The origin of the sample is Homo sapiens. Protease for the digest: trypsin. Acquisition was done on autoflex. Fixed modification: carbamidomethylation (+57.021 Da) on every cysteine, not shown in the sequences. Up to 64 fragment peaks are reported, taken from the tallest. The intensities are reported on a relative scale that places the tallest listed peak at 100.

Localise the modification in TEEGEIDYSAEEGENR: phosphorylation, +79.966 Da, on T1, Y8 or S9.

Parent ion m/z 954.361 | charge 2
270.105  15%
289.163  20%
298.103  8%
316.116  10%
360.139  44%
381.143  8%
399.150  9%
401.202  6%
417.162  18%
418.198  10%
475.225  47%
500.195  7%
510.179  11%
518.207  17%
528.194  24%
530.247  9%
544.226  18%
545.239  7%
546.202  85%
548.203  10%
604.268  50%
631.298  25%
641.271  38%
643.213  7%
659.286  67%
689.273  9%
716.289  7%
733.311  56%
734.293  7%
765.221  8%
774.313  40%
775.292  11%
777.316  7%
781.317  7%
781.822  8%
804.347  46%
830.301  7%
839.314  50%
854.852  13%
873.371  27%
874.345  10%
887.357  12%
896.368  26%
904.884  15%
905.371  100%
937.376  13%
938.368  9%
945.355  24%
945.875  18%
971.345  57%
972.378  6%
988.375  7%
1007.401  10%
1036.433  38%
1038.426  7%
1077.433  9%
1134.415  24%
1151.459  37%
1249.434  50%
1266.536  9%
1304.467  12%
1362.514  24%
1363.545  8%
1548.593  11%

With the modification on S9 there is a fit to b8 at 937.376 and y8 at 971.345; with it on Y8 there is not. Take b5 at 546.202, b6 at 659.286 and y8 at 971.345: this evidence fits S9 and not T1. The site turns out to be S9: TEEGEIDYS(ph)AEEGENR.

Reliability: 99%
Fragment matches: 289.163 y2 | 298.103 internal-EEG-H2O | 316.116 internal-EEG | 360.139 b3 | 399.150 b4-H2O | 417.162 b4 | 418.198 y3 | 475.225 y4 | 518.207 a5 | 528.194 b5-H2O | 546.202 b5 | 604.268 y5 | 641.271 b6-H2O | 659.286 b6 | 716.289 y6-NH3 | 733.311 y6 | 774.313 b7 | 804.347 y7 | 830.301 y14-H2O++ | 839.314 y14++ | 854.852 y15-H3PO4++ | 873.371 y8-H3PO4 | 905.371 p-H3PO4++ | 937.376 b8 | 945.355 p-H2O++ | 971.345 y8 | 1036.433 y9-H3PO4 | 1077.433 b10-H3PO4 | 1134.415 y9 | 1151.459 y10-H3PO4 | 1249.434 y10 | 1304.467 b11 | 1362.514 y11 | 1548.593 y13